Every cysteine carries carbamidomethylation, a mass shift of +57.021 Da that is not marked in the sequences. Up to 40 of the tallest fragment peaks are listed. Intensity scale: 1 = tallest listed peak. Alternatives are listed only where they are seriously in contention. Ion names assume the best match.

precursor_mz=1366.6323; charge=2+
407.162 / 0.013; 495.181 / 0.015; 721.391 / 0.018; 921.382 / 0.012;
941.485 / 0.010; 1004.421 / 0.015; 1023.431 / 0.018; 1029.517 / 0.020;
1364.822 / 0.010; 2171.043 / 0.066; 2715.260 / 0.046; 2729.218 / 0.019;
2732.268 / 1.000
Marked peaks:
2732.268 → prec+
721.391 → y6+
1004.421 → b11-H2O+
921.382 → b10+
941.485 → y8+
Best hit: TSESGTPSSSTPQENTISGYSLLTCK - 0.60

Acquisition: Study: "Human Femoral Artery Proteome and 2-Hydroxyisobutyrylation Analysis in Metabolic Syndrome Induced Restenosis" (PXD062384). Species: Homo sapiens. Digestion of the proteins employed trypsin. The instrument used was timsTOF Pro. Charge deconvolution was applied to those fragments whose charge was readable.